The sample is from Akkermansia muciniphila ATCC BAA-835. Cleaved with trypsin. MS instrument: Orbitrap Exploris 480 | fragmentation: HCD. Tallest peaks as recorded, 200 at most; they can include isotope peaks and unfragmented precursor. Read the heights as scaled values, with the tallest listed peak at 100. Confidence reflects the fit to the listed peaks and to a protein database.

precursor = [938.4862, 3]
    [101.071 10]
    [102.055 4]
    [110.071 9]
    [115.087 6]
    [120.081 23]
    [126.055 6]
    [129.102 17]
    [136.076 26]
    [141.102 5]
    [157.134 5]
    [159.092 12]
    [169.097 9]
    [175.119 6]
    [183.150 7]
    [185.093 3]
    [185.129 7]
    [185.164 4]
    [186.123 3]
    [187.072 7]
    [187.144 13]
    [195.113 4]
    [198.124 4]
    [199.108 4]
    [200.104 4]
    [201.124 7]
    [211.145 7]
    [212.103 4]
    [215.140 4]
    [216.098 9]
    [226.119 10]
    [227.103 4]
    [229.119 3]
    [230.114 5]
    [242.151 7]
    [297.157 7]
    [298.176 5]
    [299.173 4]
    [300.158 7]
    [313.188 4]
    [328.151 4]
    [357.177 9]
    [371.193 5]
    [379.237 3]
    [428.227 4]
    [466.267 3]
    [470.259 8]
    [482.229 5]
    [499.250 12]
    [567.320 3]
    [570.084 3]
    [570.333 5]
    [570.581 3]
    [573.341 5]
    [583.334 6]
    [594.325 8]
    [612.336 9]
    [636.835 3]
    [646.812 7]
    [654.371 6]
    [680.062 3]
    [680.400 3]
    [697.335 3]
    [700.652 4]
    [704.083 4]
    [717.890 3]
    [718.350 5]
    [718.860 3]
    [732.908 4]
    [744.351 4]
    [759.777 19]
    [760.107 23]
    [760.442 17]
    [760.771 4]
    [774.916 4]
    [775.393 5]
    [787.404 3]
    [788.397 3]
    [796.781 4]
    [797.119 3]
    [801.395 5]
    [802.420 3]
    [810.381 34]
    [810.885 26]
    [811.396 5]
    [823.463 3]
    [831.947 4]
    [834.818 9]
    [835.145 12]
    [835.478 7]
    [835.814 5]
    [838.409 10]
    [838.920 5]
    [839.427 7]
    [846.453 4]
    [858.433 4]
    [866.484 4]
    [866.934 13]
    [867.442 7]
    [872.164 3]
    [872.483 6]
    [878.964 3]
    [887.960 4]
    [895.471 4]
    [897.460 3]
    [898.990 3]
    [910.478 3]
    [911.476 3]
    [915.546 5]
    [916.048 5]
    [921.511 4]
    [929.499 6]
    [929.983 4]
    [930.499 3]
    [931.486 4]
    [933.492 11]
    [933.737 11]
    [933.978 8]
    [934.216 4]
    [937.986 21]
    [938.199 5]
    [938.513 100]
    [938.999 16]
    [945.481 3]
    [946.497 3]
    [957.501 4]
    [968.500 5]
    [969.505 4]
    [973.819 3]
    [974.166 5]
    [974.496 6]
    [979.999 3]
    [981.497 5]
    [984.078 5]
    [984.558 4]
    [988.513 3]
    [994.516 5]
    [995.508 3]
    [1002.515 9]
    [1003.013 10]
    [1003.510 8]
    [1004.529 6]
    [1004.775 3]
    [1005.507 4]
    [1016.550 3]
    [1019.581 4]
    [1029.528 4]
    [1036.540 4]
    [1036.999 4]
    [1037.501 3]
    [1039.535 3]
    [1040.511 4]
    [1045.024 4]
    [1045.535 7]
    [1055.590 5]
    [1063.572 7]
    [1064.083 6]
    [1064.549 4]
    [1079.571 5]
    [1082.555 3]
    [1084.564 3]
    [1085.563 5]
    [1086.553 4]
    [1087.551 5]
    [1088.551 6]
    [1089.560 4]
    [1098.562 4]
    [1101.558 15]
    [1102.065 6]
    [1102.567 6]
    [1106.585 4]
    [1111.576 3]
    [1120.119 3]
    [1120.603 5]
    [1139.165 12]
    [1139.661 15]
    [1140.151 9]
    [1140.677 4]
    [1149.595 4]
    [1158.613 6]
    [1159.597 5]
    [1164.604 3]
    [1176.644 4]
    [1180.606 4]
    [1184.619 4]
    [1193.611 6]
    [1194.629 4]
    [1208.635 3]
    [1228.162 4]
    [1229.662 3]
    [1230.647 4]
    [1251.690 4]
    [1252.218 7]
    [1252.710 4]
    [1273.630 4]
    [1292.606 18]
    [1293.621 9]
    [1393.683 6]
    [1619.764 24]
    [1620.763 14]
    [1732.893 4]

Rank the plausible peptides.
GELQAILQDILPETPSYETEEKGPR
How sure: highly likely, 90%

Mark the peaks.
y1: 175.12
y8: 945.48
y11: 1292.61
y11++: 646.81
y12: 1393.68
y12++: 697.34
y14: 1619.76
y14++: 810.38
y15++: 866.93
y18++: 1045.02
y19++: 1101.56
y21++: 1193.61
b2: 187.07
b3: 300.16
b5: 499.25
b6: 612.34
b9: 968.50
y20-NH3++: 1149.60
y21-H2O++: 1184.62
b5-NH3: 482.23
b6-H2O: 594.33
b10-H2O: 1063.57
b10-NH3: 1064.55
b11-H2O: 1176.64
int LQA: 313.19
int PET: 328.15
int LQD: 357.18
int ELQ: 371.19
int ILQD: 470.26
imm. Q: 101.07
imm. E: 102.06
imm. Y: 136.08
y14++ isotope: 810.89
y15++ isotope: 867.44
b9 isotope: 969.51
y19++ isotope: 1102.07
y19++ 2nd isotope: 1102.57
y14 isotope: 1620.76